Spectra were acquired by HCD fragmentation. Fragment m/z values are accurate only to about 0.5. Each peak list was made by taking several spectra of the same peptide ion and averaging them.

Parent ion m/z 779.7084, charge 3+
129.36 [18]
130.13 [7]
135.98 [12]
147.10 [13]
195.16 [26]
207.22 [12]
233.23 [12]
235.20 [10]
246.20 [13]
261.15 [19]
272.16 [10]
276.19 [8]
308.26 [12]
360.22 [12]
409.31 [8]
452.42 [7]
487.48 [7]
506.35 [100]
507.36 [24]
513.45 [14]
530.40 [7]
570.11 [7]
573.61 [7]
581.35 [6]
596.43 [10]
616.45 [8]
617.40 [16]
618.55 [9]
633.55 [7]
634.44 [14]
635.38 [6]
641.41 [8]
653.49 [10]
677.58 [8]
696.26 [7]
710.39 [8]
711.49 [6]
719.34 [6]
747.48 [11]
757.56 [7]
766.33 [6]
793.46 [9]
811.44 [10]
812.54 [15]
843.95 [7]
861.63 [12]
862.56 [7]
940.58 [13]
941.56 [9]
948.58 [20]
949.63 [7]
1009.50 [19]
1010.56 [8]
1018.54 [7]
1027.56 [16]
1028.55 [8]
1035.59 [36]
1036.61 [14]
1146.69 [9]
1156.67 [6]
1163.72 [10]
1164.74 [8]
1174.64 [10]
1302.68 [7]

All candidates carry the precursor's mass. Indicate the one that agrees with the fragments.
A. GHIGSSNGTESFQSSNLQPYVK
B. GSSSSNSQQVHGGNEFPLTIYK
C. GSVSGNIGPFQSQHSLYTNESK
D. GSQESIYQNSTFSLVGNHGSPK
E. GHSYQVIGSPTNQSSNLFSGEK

Answer: A
How many b and y ions match? 20 for A, 3 for B, 4 for C, 2 for D and 6 for E.

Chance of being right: 0.99
Peaks accounted for: y4 at 506.35 | y9 at 1035.59 | b2 at 195.16 | y4 13C at 507.36 | y8 at 948.58 | b11-H2O at 1009.50 | y5-NH3 at 617.40 | b11 at 1027.56 | y5 at 634.44 | y9 13C at 1036.61 | y1 at 147.10 | y2 at 246.20 | b10 at 940.58 | b3 at 308.26 | y7 at 861.63 | y6 at 747.48 | y10 at 1163.72 | b12 at 1174.64 | b9 at 811.44 | b7 at 653.49 | b9-H2O at 793.46 | y10-NH3 at 1146.69 | b10 13C at 941.56 | b11-H2O 13C at 1010.56 | b8 at 710.39 | y5-H2O at 616.45 | y10 13C at 1164.74 | y3 at 409.31 | b11 13C at 1028.55 | b5 at 452.42 | y8 13C at 949.63 | y7 13C at 862.56 | b13 at 1302.68 | y9-NH3 at 1018.54 | b12-H2O at 1156.67